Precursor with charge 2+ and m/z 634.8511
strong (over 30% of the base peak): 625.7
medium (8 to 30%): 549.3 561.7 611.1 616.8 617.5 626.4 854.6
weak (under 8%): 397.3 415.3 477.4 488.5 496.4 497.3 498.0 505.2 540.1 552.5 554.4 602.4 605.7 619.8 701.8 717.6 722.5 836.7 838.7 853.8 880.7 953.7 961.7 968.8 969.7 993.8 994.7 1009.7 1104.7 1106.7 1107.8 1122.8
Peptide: GNKDHVASSLIK, 99%
Modified residues: none | Elemental formula: C54H93N17O18 | Mass error: -0.6 ppm | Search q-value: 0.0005 | Source protein: 5-methyltetrahydropteroyltriglutamate--homocysteine methyltransferase (metE, A0ABD6JFK6) | Observed mass: 1267.688 Da
Fragment assignments: 625.7 -> parent-H2O 2+; 549.3 -> y10 2+; 854.6 -> y8; 969.7 -> y9; 552.5 -> b5; 1009.7 -> b10; 415.3 -> b4; 1122.8 -> b11; 1104.7 -> b11-H2O; 397.3 -> b4-H2O; 722.5 -> b7; 717.6 -> y7; 836.7 -> y8-H2O

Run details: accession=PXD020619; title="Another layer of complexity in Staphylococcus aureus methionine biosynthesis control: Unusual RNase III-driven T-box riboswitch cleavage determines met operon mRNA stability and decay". Source species: Staphylococcus aureus subsp. aureus str. Newman. Conditions of this sample: strain: Newman; material: cells; medium: chemically defined medium without methionine; treatment: methionine addition after methionine deprivation; dose: 10 mM methionine. The peptides come from proteins digested with trypsin. Expect fragment mass errors of up to 0.5 m/z.